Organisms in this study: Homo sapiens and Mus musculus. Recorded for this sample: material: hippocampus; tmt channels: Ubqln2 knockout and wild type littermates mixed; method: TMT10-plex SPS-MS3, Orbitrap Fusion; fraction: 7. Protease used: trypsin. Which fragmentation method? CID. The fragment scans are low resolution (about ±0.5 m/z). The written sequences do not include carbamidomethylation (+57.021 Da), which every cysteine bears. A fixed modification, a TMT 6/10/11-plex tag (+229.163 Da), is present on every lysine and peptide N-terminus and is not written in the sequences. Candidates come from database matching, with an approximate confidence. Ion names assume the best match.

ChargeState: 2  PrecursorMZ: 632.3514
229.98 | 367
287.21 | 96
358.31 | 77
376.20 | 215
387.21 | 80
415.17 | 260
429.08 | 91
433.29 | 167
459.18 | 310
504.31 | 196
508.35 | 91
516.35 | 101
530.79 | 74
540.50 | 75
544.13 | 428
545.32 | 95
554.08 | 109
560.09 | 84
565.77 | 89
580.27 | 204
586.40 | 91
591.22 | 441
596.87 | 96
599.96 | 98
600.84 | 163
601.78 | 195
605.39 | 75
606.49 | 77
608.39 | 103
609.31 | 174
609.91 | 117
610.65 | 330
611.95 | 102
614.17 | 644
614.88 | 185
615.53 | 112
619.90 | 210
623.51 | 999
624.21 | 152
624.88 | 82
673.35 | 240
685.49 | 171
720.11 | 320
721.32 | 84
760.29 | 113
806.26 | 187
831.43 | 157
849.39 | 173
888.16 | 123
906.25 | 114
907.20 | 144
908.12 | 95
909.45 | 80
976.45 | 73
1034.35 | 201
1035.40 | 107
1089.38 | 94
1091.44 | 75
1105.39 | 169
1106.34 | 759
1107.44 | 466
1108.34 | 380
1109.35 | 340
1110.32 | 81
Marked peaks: precursor-H2O++ (623.51), y4 (591.22), b3 (544.13), y5 (720.11), b2 (415.17), b4 (673.35), y1 (376.20), y3 (504.31), y6 (849.39), y2 (433.29), b6 (831.43), b7 (888.16), b5 (760.29), a3 (516.35), b1 (287.21), b3 M+1 (545.32), a2 (387.21), y1-H2O (358.31)
ID: GQEESAGK
How sure: high, 99%
Modified residues: only the fixed ones
Formula: C47[13C]8H92N12[15N]2O19
Calculated monoisotopic mass: 1262.6872 Da
Backbone bonds with an ion: 7 of 7
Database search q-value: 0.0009
Neutral mass: 1262.688 Da
Residues the ladder does not order: none